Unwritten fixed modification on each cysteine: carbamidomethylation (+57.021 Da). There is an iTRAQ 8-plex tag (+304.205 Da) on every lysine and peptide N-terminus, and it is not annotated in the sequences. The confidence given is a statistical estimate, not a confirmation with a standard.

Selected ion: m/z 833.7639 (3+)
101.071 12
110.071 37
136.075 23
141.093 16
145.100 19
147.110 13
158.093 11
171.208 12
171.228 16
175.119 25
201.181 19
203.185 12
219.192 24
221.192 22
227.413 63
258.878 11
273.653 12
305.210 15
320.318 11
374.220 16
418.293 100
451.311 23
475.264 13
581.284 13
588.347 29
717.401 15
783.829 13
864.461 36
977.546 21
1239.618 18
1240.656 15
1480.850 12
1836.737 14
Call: LPESGGDNSVFDIFELTGAAR
ID confidence: very likely
Alternative assignments: none found
Molecular formula: C103[13C]7H171N28[15N]O37
Precursor error: +4.1 ppm
Bonds covered: 9 of 20
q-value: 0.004
Protein: Thrombospondin-1 (THBS1, A0A452F1G2)
Species: Capra hircus
Stretches of unproven order: P2-V10, F11-D12, G18-A20
Assignments: 158.093 is y1-NH3; 175.119 is y1; 374.220 is y4; 418.293 is b1; 475.264 is y5; 588.347 is y6; 717.401 is y7; 864.461 is y8; 977.546 is y9; 1239.618 is y11

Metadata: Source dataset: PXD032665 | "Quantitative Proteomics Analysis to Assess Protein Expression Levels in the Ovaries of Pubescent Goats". Taxonomy: Capra hircus. Conditions of this sample: strain: Anhui white goat; material: ovary; itraq mix: prepubertal and pubertal ovaries. The peptides result from digestion with trypsin. The mass spectrometer used for acquisition was Q Exactive HF.